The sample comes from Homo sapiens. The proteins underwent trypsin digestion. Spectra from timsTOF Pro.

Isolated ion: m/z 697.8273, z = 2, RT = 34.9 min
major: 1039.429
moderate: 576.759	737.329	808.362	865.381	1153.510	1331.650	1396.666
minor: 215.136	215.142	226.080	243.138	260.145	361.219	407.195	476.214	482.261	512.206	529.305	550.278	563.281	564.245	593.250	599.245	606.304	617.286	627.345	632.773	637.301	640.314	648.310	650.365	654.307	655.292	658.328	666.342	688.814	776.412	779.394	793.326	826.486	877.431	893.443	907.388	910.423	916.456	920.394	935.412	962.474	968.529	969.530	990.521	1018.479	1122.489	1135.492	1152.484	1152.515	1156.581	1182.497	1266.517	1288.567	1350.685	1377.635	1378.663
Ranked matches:
1) ELIC(+71.04)GAC(+71.04)SDVSR, probability 0.99
Precursor mass error: +5.1 ppm
Matched intensity: 51%
Backbone bonds with an ion: 7 of 11
Protein's organism: Homo sapiens
Observed mass: 1393.640 Da
Residues whose order the peaks leave open: E1-L2, S8-D9, V10-R12
Fragment matches: 215.136 [a2], 243.138 [b2], 361.219 [y3], 563.281 [y5], 576.759 [y10^2], 640.314 [b6-18], 658.328 [b6], 688.814 [parent-18^2], 737.329 [y6], 808.362 [y7], 865.381 [y8], 1039.429 [y9], 1135.492 [y10-17], 1152.515 [y10]